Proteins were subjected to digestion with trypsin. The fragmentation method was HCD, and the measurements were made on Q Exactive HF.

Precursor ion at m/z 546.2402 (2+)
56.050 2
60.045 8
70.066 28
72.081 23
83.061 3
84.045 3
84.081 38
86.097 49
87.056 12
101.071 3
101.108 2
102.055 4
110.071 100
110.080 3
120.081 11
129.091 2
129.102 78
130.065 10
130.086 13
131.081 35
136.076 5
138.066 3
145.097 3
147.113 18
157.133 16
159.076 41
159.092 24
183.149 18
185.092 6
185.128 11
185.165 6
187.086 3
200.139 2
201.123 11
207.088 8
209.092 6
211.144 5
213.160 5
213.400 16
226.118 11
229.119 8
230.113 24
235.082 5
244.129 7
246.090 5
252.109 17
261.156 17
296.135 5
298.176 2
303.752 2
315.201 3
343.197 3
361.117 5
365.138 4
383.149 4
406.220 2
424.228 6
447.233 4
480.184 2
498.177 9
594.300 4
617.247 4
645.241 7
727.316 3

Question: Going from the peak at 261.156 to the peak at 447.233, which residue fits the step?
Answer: Subtraction gives 186.077, which matches the residue mass of tryptophan (W) (186.079).

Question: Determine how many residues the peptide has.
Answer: A total of 8 residues.

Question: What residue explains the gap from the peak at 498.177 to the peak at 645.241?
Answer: Here the gap is 147.064, a match for phenylalanine (F) with its residue mass of 147.068.

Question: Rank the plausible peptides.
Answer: HNMDFWNK [firm, 99%]

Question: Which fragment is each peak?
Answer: 84.08 = imm(K-NH3), 87.06 = imm(N), 101.11 = imm(K), 110.07 = imm(H), 120.08 = imm(F), 129.10 = y1-H2O, 130.09 = y1-NH3, 147.11 = y1, 159.09 = imm(W), 235.08 = b2-NH3, 244.13 = y2-NH3, 252.11 = b2, 261.16 = y2, 361.12 = NMD internal, 365.14 = b3-H2O, 383.15 = b3, 447.23 = y3, 498.18 = b4, 594.30 = y4, 617.25 = a5, 645.24 = b5